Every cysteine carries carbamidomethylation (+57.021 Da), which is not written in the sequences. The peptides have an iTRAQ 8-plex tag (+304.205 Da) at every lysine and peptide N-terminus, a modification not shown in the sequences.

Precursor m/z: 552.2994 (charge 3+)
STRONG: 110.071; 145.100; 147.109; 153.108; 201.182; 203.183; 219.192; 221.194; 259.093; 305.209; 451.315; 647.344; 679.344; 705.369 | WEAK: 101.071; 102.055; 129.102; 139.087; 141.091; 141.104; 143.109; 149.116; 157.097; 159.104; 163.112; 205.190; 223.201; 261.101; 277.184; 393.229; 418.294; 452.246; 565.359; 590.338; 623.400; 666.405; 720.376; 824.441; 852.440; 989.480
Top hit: LGN(deam)DFHTNK
Assignment confidence: 98%
Modified residues: deamidation on N3; Molecular formula: C59[13C]14H115N19[15N]2O22; Calculated monoisotopic mass: 1653.8936 Da; Mass error: -10.4 ppm; Measured neutral mass: 1653.876 Da; Order taken from the database: G2-N3
Assigned peaks: 451.315 y1, 565.359 y2, 666.405 y3, 418.294 b1, 590.338 b3, 705.369 b4, 852.440 b5, 393.229 y4-H2O 2+, 824.441 a5, 110.071 H immonium, 305.209 whole tag

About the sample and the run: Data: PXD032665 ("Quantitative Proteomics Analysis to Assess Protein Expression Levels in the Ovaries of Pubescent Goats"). Species sampled: Capra hircus. Experimental condition: strain: Anhui white goat; material: ovary; itraq mix: prepubertal and pubertal ovaries. Digestion enzyme: trypsin. Mass spectrometer used: Q Exactive HF.